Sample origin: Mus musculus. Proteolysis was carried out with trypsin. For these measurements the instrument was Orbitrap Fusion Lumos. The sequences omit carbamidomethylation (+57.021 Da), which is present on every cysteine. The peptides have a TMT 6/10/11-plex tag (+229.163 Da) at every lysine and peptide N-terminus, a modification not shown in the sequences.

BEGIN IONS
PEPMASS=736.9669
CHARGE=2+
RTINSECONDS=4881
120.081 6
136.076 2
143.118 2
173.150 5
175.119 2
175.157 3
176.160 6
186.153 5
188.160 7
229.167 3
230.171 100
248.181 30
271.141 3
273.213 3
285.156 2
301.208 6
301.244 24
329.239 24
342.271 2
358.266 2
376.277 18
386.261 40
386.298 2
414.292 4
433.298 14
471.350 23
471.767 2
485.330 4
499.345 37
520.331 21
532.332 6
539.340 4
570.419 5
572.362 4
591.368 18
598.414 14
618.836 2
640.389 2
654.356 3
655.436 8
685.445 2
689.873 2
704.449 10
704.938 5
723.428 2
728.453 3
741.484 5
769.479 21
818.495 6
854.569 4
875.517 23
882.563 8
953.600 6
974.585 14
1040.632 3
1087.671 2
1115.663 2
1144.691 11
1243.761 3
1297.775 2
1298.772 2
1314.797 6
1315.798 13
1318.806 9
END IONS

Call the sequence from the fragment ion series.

Given a precursor m/z of 736.9669 and a charge of 2+, the neutral mass equals 1471.919 Da.

From the C-terminus, the y series, with water plus one proton (19.018) as its origin:
y1 376.277: +357.259 = K(+229.16)
y2 433.298: +57.021 = G
y3 520.331: +87.033 = S
y4 591.368: +71.037 = A
y5 704.449: +113.081 = L/I
y6 818.495: +114.046 = N
y7 875.517: +57.022 = G
y8 974.585: +99.068 = V
y9 1087.671: +113.086 = L/I
y10 1144.691: +57.020 = G
What remains between the final y ion and the whole peptide (MH+)? 328.24 = V with the terminal +229.16

Starting from a proton (1.007), the b series reads from the N-terminus:
b1 329.239: +328.232 = V with the terminal +229.16
b2 386.261: +57.022 = G
b3 499.345: +113.084 = L/I
b4 598.414: +99.069 = V
b5 655.436: +57.022 = G
b6 769.479: +114.043 = N
b7 882.563: +113.084 = L/I
b8 953.600: +71.037 = A
b9 1040.632: +87.032 = S
Last b ion to MH+ minus water: 414.28 = a gap, perhaps G + K(+229.16)

The matched sequence, VGIVGNLASGK, has a theoretical mass of 1471.913 Da. The mass differences alone cannot distinguish L from I.

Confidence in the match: confident, 99%
Fragment matches:
intact tag: 230.171
b2: 386.261
b3: 499.345
a1: 301.244
b1: 329.239
a3: 471.350
y7: 875.517
y3: 520.331
b6: 769.479
y4: 591.368
y1: 376.277
b4: 598.414
y8: 974.585
y2: 433.298
y10: 1144.691
y5: 704.449
b7: 882.563
b5: 655.436
y6: 818.495
b8: 953.600
a6: 741.484
a4: 570.419
a7: 854.569
prec-NH3²⁺: 728.453
b9: 1040.632
int(VGN): 271.141
a2: 358.266
y9: 1087.671
int(GNL): 285.156